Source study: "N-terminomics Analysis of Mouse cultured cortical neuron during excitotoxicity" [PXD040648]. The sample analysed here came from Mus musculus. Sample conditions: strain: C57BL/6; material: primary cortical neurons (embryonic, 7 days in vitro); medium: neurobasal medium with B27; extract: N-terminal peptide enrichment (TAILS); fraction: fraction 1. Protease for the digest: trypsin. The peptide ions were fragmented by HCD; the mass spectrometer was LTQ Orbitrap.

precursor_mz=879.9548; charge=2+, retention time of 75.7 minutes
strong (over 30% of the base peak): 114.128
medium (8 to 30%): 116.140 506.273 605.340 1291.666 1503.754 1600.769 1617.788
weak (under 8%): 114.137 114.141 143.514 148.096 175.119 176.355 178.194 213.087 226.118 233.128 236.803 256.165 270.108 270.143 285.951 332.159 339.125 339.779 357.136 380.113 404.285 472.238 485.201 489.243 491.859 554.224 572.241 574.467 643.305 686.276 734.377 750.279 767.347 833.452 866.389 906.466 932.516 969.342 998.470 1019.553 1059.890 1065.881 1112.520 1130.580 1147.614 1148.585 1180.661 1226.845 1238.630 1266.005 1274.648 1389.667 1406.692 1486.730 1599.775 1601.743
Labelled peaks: 114.128 a(1) | 175.119 y(1) | 213.087 int PD | 256.165 b(2) | 270.108 int PDG | 332.159 int PYA | 485.201 int PDGSQ | 489.243 y(4)-NH3 | 506.273 y(4) | 605.340 y(5) | 734.377 y(6) | 833.452 y(7) | 932.516 y(8) | 1019.553 y(9) | 1130.580 y(10)-NH3 | 1147.614 y(10) | 1274.648 y(12)-NH3 | 1291.666 y(12) | 1389.667 y(13)-NH3 | 1406.692 y(13) | 1486.730 y(14)-NH3 | 1503.754 y(14) | 1599.775 y(15)-H2O | 1600.769 y(15)-NH3 | 1617.788 y(15)
Sequence: (me2)-INPDGSQSVVEVPYAR 0.90
Chemical formula: C77H123N21O26
Monoisotopic mass: 1757.8948 Da
Share of listed intensity explained: 77%
Bond coverage: 12 of 15
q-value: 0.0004
Protein's organism: Mus musculus
Neutral mass: 1757.895 Da
Residues the ladder does not order: G5-S6, P13-A15